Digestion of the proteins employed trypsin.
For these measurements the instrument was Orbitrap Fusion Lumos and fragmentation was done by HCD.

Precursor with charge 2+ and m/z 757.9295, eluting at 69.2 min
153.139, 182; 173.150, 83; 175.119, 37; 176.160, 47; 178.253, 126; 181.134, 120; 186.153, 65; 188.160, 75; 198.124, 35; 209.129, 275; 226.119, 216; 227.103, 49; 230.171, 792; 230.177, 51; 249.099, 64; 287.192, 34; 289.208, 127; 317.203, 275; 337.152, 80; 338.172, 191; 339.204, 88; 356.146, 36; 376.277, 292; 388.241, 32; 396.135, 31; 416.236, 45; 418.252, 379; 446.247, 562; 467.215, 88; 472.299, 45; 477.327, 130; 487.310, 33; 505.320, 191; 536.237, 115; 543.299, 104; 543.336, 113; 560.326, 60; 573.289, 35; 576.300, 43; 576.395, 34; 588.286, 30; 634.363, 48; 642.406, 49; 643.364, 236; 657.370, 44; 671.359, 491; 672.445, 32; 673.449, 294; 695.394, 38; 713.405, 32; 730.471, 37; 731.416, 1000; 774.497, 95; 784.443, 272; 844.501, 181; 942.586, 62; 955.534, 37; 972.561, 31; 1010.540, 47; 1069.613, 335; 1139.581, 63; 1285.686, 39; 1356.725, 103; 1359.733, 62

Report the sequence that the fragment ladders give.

The precursor at m/z 757.9295 with charge 2+ has a neutral mass of 1513.844 Da.

The y series is read from the C-terminus and starts from water plus a proton (19.018):
y1 376.277: +357.259 = K(+229.16)
y2 505.320: +129.043 = E
y3 634.363: +129.043 = E
y4 731.416: +97.053 = P
y5 844.501: +113.085 = L/I
y6 972.561: +128.060 = Q
y7 1069.613: +97.052 = P
From: last y ion; to: whole peptide (MH+); difference: 445.24 = a gap that may be D + T, or E + S, after taking off the terminal +229.16 (this step gives no order)

b fragments, read from the N-terminus, starting with one proton (1.007):
b1 317.203: +316.196 = S with the terminal +229.16
b2 446.247: +129.044 = E
b3 543.299: +97.052 = P
b4 671.359: +128.060 = Q
b5 784.443: +113.084 = L/I
b7 1010.540: +226.097 = a gap that may be E + P (this step gives no order)
b8 1139.581: +129.041 = E
From the last b ion to the whole peptide (MH+ - H2O): 357.26 = K(+229.16)

[+229.1629]-SEPQLPEEK[+229.1629] is the matched peptide, and its calculated mass is 1513.839 Da. Caveat: nothing in these steps tells L from I.

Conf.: 99%
Fragment annotation: 198.124 (int(PQ-CO)) | 226.119 (int(PQ)) | 227.103 (int(EP)) | 230.171 (whole tag) | 289.208 (a1) | 317.203 (b1) | 339.204 (int(PQL)) | 356.146 (int(PEE)) | 376.277 (y1) | 418.252 (a2) | 446.247 (b2) | 487.310 (y2-H2O) | 505.320 (y2) | 543.299 (b3) | 634.363 (y3) | 643.364 (a4) | 671.359 (b4) | 713.405 (y4-H2O) | 731.416 (y4) | 784.443 (b5) | 844.501 (y5) | 955.534 (y6-NH3) | 972.561 (y6) | 1010.540 (b7) | 1069.613 (y7) | 1139.581 (b8)